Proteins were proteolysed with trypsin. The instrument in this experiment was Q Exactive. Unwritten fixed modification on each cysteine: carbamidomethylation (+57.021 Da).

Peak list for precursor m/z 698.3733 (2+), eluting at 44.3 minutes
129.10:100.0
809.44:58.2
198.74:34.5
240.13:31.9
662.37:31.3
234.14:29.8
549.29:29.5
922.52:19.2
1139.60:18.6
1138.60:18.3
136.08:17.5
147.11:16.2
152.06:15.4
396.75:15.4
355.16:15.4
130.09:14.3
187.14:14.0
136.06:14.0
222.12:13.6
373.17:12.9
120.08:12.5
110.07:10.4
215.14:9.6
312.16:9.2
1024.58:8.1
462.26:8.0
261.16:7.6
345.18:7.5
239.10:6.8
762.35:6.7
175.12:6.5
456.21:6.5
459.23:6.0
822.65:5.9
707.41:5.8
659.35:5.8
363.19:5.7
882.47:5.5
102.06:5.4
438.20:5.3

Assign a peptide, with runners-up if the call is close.
EKDTLFLSVESK (almost certain, 99%)

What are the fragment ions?
  147.11 y1 +K
  234.14 y2 +S
  363.19 y3 +E
  462.26 y4 +V
  549.29 y5 +S
  662.37 y6 +L
  809.44 y7 +F
  922.52 y8 +L
  1138.60 y10 +DT
  373.17 b3 +EKD
  129.10 y1-H2O
  130.09 y1-NH3
  240.13 b2-H2O
  355.16 b3-H2O
  456.21 b4-H2O
  102.06 a1
  345.18 a3
  187.14 TL-CO internal
  215.14 TL internal
  261.16 LF internal
  120.08 Imm-F
  1139.60 y10 isotope

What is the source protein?
PEGA domain-containing protein (TPHV1_20153, A0A0B7GY98, Treponema phagedenis), residues 107 to 118 (not unique: other genes encoding it, 1).

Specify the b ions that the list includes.
b3.